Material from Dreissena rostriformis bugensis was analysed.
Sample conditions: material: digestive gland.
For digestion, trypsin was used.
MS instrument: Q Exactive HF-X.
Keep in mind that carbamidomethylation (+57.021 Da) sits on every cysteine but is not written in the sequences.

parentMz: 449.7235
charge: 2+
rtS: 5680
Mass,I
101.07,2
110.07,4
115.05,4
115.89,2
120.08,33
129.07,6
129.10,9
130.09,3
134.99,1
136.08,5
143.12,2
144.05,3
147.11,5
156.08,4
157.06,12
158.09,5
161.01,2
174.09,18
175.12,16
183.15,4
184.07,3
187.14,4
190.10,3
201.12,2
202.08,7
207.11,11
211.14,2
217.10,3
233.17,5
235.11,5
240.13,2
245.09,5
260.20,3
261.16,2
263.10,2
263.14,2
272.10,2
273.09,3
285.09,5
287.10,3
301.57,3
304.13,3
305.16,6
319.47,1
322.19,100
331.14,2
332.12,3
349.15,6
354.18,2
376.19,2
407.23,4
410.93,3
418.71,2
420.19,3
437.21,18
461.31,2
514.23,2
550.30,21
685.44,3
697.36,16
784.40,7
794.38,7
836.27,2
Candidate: NSFLDFR (0.99)
Molecular formula: C41H59N11O12
Monoisotopic mass: 897.4345 Da
Error: -2.2 ppm
Backbone bonds with an ion: 6 of 6
Observed mass: 897.432 Da
Peptide ends: one end was not made by the enzyme
Order not fixed by the main ion series: none
Assignments: imm F at 120.08; y1-NH3 at 158.09; a2 at 174.09; y1 at 175.12; b2-H2O at 184.07; b2 at 202.08; internal SF-CO at 207.11; internal SF-H2O at 217.10; internal FL-CO at 233.17; internal SF at 235.11; internal FL at 261.16; internal DF at 263.10; y2-NH3 at 305.16; y2 at 322.19; b3-H2O at 331.14; b3-NH3 at 332.12; b3 at 349.15; internal FLD at 376.19; y3-NH3 at 420.19; y3 at 437.21; y4 at 550.30; y5 at 697.36; y6 at 784.40